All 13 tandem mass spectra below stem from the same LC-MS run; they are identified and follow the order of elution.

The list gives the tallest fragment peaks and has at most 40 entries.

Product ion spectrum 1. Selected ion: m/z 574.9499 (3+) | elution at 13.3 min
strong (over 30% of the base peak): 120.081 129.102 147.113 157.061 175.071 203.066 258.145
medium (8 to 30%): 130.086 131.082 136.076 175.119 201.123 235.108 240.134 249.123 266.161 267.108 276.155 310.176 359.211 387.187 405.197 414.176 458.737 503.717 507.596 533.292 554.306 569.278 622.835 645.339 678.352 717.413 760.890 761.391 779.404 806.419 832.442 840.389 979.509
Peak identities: 129.102 is y1-H2O; 120.081 is F immonium; 203.066 is b2; 258.145 is y2-H2O; 147.113 is y1; 175.071 is a2; 130.086 is y1-NH3; 276.155 is y2; 622.835 is y10^2; 533.292 is y4; 387.187 is y3-H2O; 266.161 is int(HK); 761.391 is y12^2 iso1; 507.596 is y12^3; 760.890 is y12^2; 979.509 is y8; 405.197 is y3; 717.413 is y6; 359.211 is y6^2; 414.176 is int(FEH); 267.108 is int(EH); 832.442 is y7; 678.352 is y11-H2O^2; 503.717 is b8^2; 569.278 is prec-NH3^3; 554.306 is y9^2
Best match: SDFEHKFDAIKEEK
Reliability: 99%
Precursor neutral mass: 1721.828 Da

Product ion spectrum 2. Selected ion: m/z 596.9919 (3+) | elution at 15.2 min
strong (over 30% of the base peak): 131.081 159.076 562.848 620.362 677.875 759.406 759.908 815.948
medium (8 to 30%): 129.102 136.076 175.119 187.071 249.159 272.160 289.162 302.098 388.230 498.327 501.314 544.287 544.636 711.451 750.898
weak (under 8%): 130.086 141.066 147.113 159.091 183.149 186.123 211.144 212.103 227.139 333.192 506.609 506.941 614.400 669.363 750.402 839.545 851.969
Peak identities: 759.908 is y13^2 iso1; 759.406 is y13^2; 562.848 is y10^2; 815.948 is y14^2; 677.875 is y12^2; 131.081 is a2; 159.076 is b2; 620.362 is y11^2; 136.076 is Y immonium; 711.451 is y7; 388.230 is y4; 272.160 is b3; 498.327 is y9^2; 501.314 is y5; 175.119 is y1; 289.162 is y3; 750.898 is y13-H2O^2 iso1; 141.066 is b2-H2O; 669.363 is y12-NH3^2; 839.545 is y8; 750.402 is y13-H2O^2; 506.941 is y13^3 iso1; 614.400 is y6; 211.144 is int(PL); 183.149 is int(PL-CO); 506.609 is y13^3
Best match: SALYDDERKPLIVGGR
Reliability: 99%
Precursor neutral mass: 1787.954 Da

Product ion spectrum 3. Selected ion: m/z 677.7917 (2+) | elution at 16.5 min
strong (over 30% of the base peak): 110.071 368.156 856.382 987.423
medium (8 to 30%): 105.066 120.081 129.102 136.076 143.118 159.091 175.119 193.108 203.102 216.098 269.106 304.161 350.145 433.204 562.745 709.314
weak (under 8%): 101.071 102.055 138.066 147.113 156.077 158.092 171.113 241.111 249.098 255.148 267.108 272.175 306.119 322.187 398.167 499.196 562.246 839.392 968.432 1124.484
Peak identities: 110.071 is H immonium; 856.382 is y6; 368.156 is b3; 987.423 is y7; 175.119 is y1; 562.745 is y8^2; 269.106 is int(HM); 304.161 is y2; 709.314 is y5; 203.102 is a2; 120.081 is F immonium; 350.145 is b3-H2O; 433.204 is y3; 249.098 is int(EH-H2O); 267.108 is int(EH); 241.111 is int(HM-CO); 158.092 is y1-NH3; 102.055 is E immonium; 562.246 is y4; 1124.484 is y8; 499.196 is b4
Best match: TEHMFFEEER
Reliability: 99%
Precursor neutral mass: 1353.569 Da

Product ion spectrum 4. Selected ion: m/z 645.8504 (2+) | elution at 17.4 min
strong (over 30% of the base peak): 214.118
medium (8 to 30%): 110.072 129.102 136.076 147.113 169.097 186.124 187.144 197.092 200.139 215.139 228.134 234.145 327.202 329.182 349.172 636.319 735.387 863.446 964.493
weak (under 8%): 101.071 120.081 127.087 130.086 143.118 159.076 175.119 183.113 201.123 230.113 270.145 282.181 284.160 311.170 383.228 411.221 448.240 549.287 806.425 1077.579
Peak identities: 214.118 is b2; 863.446 is y9; 964.493 is y10; 129.102 is y1-H2O; 636.319 is y6; 234.145 is y2; 197.092 is b2-NH3; 349.172 is y3; 327.202 is b3; 187.144 is int(LT-CO); 735.387 is y7; 200.139 is int(NL-CO); 215.139 is int(LT); 147.113 is y1; 228.134 is int(NL); 186.124 is a2; 329.182 is int(NLT); 1077.579 is y11; 448.240 is y4; 549.287 is y5; 230.113 is int(TGA); 130.086 is y1-NH3; 159.076 is int(TG); 806.425 is y8; 311.170 is int(NLT-H2O); 183.113 is int(TV-H2O); 201.123 is int(TV); 411.221 is b4-NH3
Best match: VNLTGAVSTVDSK
Reliability: 99%
Precursor neutral mass: 1289.686 Da

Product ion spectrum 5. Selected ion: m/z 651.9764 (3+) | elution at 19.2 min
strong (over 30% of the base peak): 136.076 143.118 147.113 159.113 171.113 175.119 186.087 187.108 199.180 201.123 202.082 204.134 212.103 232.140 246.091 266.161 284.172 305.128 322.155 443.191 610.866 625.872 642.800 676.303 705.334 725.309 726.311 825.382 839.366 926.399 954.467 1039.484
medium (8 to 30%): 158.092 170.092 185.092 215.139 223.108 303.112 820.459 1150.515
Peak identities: 136.076 is Y immonium; 926.399 is y7; 284.172 is y2; 1039.484 is y8; 159.113 is a2; 147.113 is y1; 266.161 is y2-H2O; 187.108 is b2; 676.303 is y5; 839.366 is y6; 1150.515 is y9-NH3; 303.112 is int(NMG)
Best match: VSNANMGLQLSYNYDHK
Reliability: 90%
Precursor neutral mass: 1952.907 Da

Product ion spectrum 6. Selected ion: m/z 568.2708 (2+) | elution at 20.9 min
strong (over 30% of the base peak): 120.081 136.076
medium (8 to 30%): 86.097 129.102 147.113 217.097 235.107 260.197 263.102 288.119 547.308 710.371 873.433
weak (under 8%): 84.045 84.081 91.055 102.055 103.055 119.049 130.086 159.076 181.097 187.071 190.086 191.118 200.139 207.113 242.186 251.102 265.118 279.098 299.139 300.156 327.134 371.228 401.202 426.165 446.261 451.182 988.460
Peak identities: 120.081 is F immonium; 136.076 is Y immonium; 235.107 is a2; 263.102 is b2; 86.097 is L/I immonium; 260.197 is y2; 547.308 is y5; 129.102 is y1-H2O; 147.113 is y1; 710.371 is y6; 873.433 is y7; 288.119 is int(TGE); 446.261 is y4; 299.139 is int(YY-CO); 84.081 is K-NH3 immonium; 130.086 is y1-NH3; 159.076 is int(TG); 988.460 is y8; 251.102 is int(DY-CO); 451.182 is int(YTGE); 84.045 is E-H2O immonium; 327.134 is int(YY); 242.186 is y2-H2O; 401.202 is int(TGEL); 102.055 is E immonium; 265.118 is int(YT); 426.165 is b3; 371.228 is y3-H2O; 187.071 is int(GE); 300.156 is int(GEL); 279.098 is int(DY)
Best match: FDYYTGELK
Reliability: 99%
Precursor neutral mass: 1134.527 Da

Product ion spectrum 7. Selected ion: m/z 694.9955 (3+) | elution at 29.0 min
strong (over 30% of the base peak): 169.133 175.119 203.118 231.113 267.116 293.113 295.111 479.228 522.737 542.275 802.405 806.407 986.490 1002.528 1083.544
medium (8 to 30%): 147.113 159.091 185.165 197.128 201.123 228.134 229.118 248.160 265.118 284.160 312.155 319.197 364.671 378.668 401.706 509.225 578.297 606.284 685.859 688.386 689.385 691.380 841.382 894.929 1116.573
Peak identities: 267.116 is a2; 479.228 is y4; 1002.528 is y9; 806.407 is y7; 295.111 is b2; 231.113 is y4-H2O^2; 312.155 is int(PVD); 147.113 is y1; 691.380 is y6; 248.160 is y2; 578.297 is y5; 319.197 is y3; 1116.573 is y10; 894.929 is y16^2
Best match: M[+15.9949]FTEGTHFNPVDLVC[+57.0215]ATK
Reliability: 99%
Precursor neutral mass: 2081.965 Da

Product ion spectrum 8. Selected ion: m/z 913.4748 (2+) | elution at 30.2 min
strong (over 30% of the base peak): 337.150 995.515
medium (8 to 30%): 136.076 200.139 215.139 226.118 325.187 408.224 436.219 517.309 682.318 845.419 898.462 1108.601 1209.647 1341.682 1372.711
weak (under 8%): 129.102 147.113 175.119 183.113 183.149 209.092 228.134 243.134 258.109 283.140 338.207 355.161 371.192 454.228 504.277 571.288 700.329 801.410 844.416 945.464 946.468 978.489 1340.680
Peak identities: 995.515 is y9; 337.150 is b3-H2O; 436.219 is b4-H2O; 226.118 is int(PQ); 1209.647 is y11; 1372.711 is y12; 136.076 is Y immonium; 325.187 is int(PQV); 200.139 is int(QV-CO); 1108.601 is y10; 898.462 is y8; 215.139 is int(TL); 175.119 is y1; 454.228 is b4; 209.092 is b2-H2O; 243.134 is int(EL); 228.134 is int(QV); 355.161 is b3; 700.329 is b6-H2O; 801.410 is y7; 504.277 is y4; 978.489 is y9-NH3
Best match: EPQVYTLPPPAEELSR
Reliability: 99%
Precursor neutral mass: 1824.935 Da

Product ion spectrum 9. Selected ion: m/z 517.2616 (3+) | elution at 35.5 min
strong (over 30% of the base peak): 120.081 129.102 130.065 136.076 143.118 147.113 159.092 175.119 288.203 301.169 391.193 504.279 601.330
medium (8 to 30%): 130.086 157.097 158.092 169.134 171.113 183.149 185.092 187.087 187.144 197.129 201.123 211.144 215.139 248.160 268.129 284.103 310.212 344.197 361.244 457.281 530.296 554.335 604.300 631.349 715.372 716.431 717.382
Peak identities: 136.076 is Y immonium; 601.330 is y5; 159.092 is W immonium; 175.119 is y1; 391.193 is y3; 504.279 is y4; 301.169 is y5^2; 183.149 is int(PL-CO); 211.144 is int(PL); 268.129 is b3-H2O; 185.092 is b2; 158.092 is y1-NH3; 715.372 is y6; 201.123 is int(LS); 157.097 is a2
Best match: SPTSYLWNPLSER
Reliability: 99%
Precursor neutral mass: 1548.763 Da

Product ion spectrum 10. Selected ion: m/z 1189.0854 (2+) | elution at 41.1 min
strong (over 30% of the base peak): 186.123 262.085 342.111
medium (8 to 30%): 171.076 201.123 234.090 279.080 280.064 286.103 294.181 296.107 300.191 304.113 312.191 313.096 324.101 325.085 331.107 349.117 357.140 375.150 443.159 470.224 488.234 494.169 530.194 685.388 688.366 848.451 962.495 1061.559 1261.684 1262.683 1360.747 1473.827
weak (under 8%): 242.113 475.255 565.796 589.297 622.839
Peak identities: 342.111 is y2; 324.101 is y2-H2O; 1360.747 is b13; 688.366 is int(PTLYNV); 443.159 is y3; 1061.559 is b10; 331.107 is int(STC[+57.0215]-H2O); 286.103 is int(SDT-H2O); 1262.683 is b12 iso1; 848.451 is b8; 685.388 is b7; 304.113 is int(SDT); 1261.684 is b12; 349.117 is int(STC[+57.0215]); 300.191 is int(VSL); 530.194 is y4; 1473.827 is b14; 962.495 is b9; 294.181 is int(PTL-H2O); 375.150 is int(SDTA); 312.191 is int(PTL); 171.076 is b2-H2O; 589.297 is int(PTLYN); 475.255 is int(PTLY); 565.796 is b11-H2O^2
Best match: STGKPTLYNVSLVLSDTASTC[+57.0215]Y
Reliability: 90%
Precursor neutral mass: 2376.156 Da

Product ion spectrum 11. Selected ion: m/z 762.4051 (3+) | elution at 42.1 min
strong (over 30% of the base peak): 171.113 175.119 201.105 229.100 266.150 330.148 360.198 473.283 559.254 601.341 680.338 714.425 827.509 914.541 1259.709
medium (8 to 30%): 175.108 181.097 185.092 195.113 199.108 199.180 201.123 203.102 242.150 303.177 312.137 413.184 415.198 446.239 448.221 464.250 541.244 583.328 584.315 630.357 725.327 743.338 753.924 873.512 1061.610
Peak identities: 714.425 is y6; 360.198 is y3; 601.341 is y5; 473.283 is y4; 559.254 is int(PMTTQ); 266.150 is int(PPA); 914.541 is y8; 175.119 is y1; 330.148 is int(TPM); 171.113 is int(IG); 229.100 is int(PM); 1259.709 is y11; 827.509 is y7; 201.105 is int(PM-CO); 199.108 is int(TP); 181.097 is int(TP-H2O); 312.137 is int(TPM-H2O); 203.102 is b2; 175.108 is a2; 753.924 is y14-H2O^2; 1061.610 is y9; 195.113 is int(PP); 584.315 is y5-NH3; 413.184 is b4-H2O; 743.338 is b7-H2O; 303.177 is y2; 464.250 is int(PPAPT); 630.357 is y11^2; 242.150 is int(LQ); 185.092 is b2-H2O; 201.123 is int(SL)
Best match: TTPMTTQPPAPTFSLLQIGQR
Reliability: 99%
Precursor neutral mass: 2284.193 Da

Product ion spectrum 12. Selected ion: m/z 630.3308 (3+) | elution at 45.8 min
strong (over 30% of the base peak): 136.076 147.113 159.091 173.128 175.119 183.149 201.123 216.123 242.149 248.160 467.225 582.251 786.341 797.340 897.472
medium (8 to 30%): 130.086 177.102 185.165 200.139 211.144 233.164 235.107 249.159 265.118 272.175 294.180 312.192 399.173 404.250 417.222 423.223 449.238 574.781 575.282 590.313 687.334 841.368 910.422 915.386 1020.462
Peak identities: 173.128 is a2; 201.123 is b2; 159.091 is W immonium; 248.160 is y2; 147.113 is y1; 130.086 is y1-NH3; 404.250 is y4; 575.282 is y10^2 iso1; 590.313 is y6; 574.781 is y10^2; 1020.462 is y9
Best match: SLIQWIKDWEADGVTK
Reliability: 90%
Precursor neutral mass: 1887.971 Da

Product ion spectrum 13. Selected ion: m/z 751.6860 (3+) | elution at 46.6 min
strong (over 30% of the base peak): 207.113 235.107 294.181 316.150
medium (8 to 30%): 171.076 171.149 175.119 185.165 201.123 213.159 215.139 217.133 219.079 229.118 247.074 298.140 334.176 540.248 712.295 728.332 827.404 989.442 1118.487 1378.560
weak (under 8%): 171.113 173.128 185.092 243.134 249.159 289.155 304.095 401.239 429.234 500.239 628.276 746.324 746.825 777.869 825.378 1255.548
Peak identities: 235.107 is b2; 207.113 is a2; 294.181 is y2; 316.150 is int(LSD); 334.176 is b3; 201.123 is int(LS); 185.165 is int(VL-CO); 1378.560 is y12; 219.079 is int(DM-CO); 712.295 is y6; 229.118 is int(DI); 213.159 is int(VL); 298.140 is int(LSD-H2O); 540.248 is y4; 247.074 is int(DM); 304.095 is int(GDM); 746.825 is y13^2 iso1; 173.128 is int(LS-CO); 825.378 is y7; 171.113 is int(AV); 429.234 is int(LSDI); 746.324 is y13^2
Best match: YAVLSDILGDEDHLGDMDFK
Reliability: 90%
Precursor neutral mass: 2252.036 Da

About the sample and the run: The proteins had been digested by trypsin. Mass spectrometer Q Exactive, fragmentation HCD.